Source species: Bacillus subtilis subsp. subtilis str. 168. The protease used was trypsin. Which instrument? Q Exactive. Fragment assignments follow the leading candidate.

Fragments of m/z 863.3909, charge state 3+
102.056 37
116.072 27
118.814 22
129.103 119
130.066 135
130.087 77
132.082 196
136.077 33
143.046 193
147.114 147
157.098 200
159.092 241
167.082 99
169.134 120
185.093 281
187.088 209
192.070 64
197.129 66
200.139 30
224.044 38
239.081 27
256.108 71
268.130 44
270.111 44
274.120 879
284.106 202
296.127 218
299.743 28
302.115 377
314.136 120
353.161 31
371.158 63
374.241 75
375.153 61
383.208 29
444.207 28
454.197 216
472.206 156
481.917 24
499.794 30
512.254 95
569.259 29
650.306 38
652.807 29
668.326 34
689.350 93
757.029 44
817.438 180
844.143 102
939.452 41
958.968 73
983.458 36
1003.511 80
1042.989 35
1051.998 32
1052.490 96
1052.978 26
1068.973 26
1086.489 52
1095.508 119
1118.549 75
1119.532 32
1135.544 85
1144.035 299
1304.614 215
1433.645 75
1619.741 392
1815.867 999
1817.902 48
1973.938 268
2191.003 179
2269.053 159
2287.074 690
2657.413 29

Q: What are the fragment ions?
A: 1815.867: y15, 274.120: a2, 2287.074: y20, 1619.741: y13, 302.115: b2, 1144.035: y20^2, 185.093: internal PS, 1973.938: y17, 159.092: imm. W, 296.127: internal PSE-18, 1304.614: y11, 284.106: b2-18, 157.098: internal PS-28, 817.438: y7, 2269.053: y20-18, 472.206: internal PSEGT, 147.114: y1, 314.136: internal PSE, 169.134: internal PV-28, 1095.508: y19^2, 129.103: y1-18, 167.082: internal PS-18, 512.254: internal PVWE, 689.350: y6, 1003.511: y9, 130.087: y1-17, 1433.645: y12, 374.241: y3, 1118.549: y10, 958.968: y16^2, 197.129: internal PV, 371.158: internal PSEG, 375.153: internal SEGT, 1086.489: y19-18^2, 102.056: imm. E, 1042.989: y18-18^2, 1051.998: y18^2, 652.807: y11^2, 569.259: internal PSEGTP, 383.208: internal PVW

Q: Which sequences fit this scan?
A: DWPSEGTPVWEWDADKGEENIK
Confidence in the match: very high, 99%

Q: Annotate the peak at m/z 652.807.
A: The ion y11^2 gives the peak at m/z 652.807; it corresponds to the last 11 residues (WDADKGEENIK), charge 2+.

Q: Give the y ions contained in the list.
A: y1, y3, y6, y7, y9, y10, y11, y12, y13, y15, y16, y17, y18, y19 and y20.

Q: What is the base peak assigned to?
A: For m/z 1815.867, the assignment is y15: the last 15 residues (PVWEWDADKGEENIK), charge 1+.

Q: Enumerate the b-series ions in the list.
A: b2.